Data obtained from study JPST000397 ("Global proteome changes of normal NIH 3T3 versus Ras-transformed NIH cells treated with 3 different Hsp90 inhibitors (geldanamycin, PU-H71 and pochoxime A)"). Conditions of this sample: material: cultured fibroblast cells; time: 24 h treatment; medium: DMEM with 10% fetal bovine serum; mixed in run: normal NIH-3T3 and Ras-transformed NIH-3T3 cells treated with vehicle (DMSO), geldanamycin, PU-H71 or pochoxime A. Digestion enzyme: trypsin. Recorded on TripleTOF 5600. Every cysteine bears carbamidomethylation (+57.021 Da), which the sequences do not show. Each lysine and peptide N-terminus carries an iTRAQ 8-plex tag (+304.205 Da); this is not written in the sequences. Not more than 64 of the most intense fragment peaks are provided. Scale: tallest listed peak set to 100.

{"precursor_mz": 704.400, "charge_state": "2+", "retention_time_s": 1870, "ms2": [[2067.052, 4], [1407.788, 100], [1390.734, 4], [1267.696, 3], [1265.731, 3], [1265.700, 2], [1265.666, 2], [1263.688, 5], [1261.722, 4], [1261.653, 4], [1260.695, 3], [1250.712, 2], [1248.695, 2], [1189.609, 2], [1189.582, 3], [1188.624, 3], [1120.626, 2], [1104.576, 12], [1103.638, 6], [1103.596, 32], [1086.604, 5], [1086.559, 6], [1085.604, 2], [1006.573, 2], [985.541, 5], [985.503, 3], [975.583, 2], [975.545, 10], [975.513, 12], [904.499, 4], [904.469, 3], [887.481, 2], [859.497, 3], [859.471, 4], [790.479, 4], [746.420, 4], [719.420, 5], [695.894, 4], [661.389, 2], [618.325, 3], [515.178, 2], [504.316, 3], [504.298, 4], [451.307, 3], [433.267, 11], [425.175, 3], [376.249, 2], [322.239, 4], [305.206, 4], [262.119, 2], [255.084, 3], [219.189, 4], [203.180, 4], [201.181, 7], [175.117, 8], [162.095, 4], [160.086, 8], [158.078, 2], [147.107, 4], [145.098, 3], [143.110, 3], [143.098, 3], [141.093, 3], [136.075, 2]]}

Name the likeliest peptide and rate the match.
QANAGLFNLR - 99%

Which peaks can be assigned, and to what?
175.117 [y1]; 719.420 [y6]; 904.499 [y8]; 975.545 [y9]; 433.267 [b1]; 504.316 [b2]; 746.420 [b5]; 859.497 [b6]; 1006.573 [b7]; 1120.626 [b8]; 887.481 [y8-NH3]; 1103.596 [b8-NH3]; 695.894 [prec-NH3++]

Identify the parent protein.
Thimet oligopeptidase (Thop1, Q8C1A5), residues 544 to 553.

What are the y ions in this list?
y1, y6, y8 and y9.

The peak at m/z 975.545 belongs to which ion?
m/z 975.545, ion y9, the last 9 residues (ANAGLFNLR), charge 1+.

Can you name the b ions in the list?
b1, b2, b5, b6, b7 and b8.